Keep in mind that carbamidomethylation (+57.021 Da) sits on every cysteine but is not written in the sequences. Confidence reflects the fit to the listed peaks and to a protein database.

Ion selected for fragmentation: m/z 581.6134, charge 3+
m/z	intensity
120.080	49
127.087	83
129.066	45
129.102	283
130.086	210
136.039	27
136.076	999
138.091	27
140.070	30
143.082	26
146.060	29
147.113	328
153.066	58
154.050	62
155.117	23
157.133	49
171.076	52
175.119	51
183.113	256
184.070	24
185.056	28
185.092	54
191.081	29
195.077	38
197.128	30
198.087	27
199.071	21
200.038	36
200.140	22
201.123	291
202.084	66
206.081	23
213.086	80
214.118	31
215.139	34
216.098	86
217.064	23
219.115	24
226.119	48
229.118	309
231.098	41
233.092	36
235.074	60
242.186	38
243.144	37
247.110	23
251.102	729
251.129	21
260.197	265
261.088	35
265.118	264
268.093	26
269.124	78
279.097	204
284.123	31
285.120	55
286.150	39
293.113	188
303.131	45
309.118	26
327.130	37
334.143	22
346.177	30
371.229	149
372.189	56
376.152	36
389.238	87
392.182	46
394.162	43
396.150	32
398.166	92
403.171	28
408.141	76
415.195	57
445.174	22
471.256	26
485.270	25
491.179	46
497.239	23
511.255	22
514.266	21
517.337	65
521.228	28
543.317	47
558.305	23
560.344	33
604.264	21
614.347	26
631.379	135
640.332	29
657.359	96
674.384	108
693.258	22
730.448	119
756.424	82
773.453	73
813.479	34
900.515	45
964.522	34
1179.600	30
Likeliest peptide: IDYETNSM[Oxidation]VNK[Carbamyl]EIK
Confidence: high, 90%
Modified residues: oxidation on M8 and carbamylation on K11; Chemical formula: C73H119N19O28S; Calculated monoisotopic mass: 1741.8193 Da; Mass error: -0.5 ppm; Matched intensity: 46%; Cleavages seen: 9 of 13; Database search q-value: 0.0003; Measured neutral mass: 1741.818 Da
Annotation: 129.102 (y1-H2O) | 130.086 (y1-NH3) | 136.076 (Imm-Y) | 147.113 (y1) | 201.123 (a2) | 229.118 (b2) | 242.186 (y2-H2O) | 260.197 (y2) | 285.120 (TNS-H2O internal) | 303.131 (TNS internal) | 334.143 (SM[Oxidation]V internal) | 371.229 (y3-H2O) | 376.152 (YET-H2O internal) | 389.238 (y3) | 392.182 (b3) | 394.162 (YET internal) | 408.141 (DYE internal) | 415.195 (NK[Carbamyl]E internal) | 514.266 (VNK[Carbamyl]E internal) | 521.228 (b4) | 543.317 (y4-NH3) | 560.344 (y4) | 604.264 (b5-H2O) | 657.359 (y5-NH3) | 674.384 (y5) | 756.424 (y6-NH3) | 773.453 (y6)

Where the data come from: Enzyme used for proteolysis: trypsin. Ion dissociation was performed by HCD.